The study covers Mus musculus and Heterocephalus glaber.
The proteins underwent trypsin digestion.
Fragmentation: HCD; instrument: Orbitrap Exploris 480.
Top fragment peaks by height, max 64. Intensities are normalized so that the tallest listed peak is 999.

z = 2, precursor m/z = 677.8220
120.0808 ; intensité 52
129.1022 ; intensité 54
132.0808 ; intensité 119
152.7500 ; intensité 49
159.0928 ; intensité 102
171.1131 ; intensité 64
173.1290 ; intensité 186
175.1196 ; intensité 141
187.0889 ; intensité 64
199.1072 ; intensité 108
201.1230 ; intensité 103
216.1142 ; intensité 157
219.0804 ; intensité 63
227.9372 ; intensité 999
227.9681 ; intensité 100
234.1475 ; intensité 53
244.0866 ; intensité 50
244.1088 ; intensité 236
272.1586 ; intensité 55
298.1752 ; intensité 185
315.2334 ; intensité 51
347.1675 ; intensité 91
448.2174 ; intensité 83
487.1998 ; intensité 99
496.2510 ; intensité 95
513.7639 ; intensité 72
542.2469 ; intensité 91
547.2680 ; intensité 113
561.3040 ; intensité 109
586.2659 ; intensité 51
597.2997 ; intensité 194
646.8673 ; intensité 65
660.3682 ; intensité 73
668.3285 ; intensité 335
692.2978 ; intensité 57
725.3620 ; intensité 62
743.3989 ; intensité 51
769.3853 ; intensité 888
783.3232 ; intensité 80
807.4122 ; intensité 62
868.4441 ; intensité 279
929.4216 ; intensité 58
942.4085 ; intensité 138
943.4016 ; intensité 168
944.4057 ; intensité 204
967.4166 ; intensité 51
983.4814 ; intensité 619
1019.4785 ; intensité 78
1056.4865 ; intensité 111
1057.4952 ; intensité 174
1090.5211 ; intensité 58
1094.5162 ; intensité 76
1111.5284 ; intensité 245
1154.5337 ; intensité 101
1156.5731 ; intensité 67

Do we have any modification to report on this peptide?
No, nothing to report.

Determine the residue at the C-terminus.
Arginine [R].

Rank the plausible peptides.
#1 GWQDVTATSAYR - 99%

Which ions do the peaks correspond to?
769.3853 (y7); 983.4814 (y9); 668.3285 (y6); 868.4441 (y8); 1111.5284 (y10); 244.1088 (b2); 597.2997 (y5); 173.1290 (internal-VT-CO); 216.1142 (a2); 175.1196 (y1); 547.2680 (y10-H2O^2); 201.1230 (internal-VT); 159.0928 (immonium W); 487.1998 (b4); 496.2510 (y4); 1094.5162 (y10-NH3); 272.1586 (internal-VTA); 586.2659 (b5)